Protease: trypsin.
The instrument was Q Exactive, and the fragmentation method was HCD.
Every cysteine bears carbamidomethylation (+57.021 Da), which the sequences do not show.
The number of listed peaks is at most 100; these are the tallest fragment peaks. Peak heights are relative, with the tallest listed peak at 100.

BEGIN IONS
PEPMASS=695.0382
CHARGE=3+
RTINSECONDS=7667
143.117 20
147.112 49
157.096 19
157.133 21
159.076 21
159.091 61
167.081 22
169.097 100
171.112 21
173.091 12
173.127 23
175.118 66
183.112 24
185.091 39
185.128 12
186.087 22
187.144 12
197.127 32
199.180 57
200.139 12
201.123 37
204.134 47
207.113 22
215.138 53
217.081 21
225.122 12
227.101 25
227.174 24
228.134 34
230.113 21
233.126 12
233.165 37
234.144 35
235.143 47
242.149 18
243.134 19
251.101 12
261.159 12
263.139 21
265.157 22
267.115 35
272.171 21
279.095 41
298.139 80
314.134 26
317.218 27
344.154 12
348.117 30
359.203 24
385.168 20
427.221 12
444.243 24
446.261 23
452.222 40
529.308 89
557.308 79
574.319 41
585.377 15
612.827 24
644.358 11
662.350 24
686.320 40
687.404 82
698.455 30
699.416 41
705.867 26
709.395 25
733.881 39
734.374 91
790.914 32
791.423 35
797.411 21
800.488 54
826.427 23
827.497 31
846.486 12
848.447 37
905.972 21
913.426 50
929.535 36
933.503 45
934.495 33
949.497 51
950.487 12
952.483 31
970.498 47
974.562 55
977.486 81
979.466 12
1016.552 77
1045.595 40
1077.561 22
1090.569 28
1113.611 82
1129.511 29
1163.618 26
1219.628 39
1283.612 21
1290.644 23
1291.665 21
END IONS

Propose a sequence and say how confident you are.
AKGPGAGGLSSSPSEILQELGK
Chance of being right: 0.99

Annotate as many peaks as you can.
147.112: y1; 204.134: y2; 317.218: y3; 446.261: y4; 574.319: y5; 687.404: y6; 800.488: y7; 929.535: y8; 1016.552: y9; 1113.611: y10; 557.308: y10++; 200.139: b2; 709.395: b9; 970.498: b12; 1283.612: b15; 183.112: b2-NH3; 169.097: b4-NH3++; 233.126: b6-NH3++; 952.483: b12-H2O; 186.087: int(GAG); 228.134: int(GGL); 314.134: int(PSE); 427.221: int(PSEI)

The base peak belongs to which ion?
The ion b4-NH3++ accounts for m/z 169.097: the first 4 residues (AKGP), charge 2+ after loss of ammonia.